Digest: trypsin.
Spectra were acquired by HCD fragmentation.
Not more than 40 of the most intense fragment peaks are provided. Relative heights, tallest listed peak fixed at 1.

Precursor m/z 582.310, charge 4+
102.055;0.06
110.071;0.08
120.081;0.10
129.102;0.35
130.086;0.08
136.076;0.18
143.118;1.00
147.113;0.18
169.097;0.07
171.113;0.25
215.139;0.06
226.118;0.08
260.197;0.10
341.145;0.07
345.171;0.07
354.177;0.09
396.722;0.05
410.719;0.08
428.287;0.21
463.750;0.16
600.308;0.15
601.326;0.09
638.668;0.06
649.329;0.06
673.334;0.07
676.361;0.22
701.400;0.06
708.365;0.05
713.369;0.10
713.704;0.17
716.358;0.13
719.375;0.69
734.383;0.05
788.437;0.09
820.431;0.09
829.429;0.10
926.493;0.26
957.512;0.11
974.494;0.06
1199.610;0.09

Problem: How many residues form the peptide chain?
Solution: The peptide is 21 residues long.

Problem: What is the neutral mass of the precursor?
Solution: 2325.211 Da. Working: subtract the proton mass 1.00728 from the m/z, then multiply by 4.

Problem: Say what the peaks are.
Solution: 147.113 y1 +K; 260.197 y2 +L; 428.287 y4 +PA; 701.400 y6 +C[+57.0215]L; 788.437 y7 +S; 974.494 y9 +DA; 1199.610 y11 +PQ; 600.308 y11 2+; 638.668 y17 3+; 676.361 y18 3+ +L; 719.375 y19 3+ +E; 171.113 b2 +GL; 734.383 b13 2+; 129.102 y1-H2O; 130.086 y1-NH3; 143.118 a2; 169.097 internal PA; 226.118 internal PQ; 341.145 internal PQD; 102.055 imm. E

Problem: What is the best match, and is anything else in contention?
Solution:
- GLELRSQQSKPQDASC[+57.0215]LPALK [0.99]

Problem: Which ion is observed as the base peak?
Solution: m/z 143.118 is a2: the first 2 residues (GL), charge 1+, minus CO.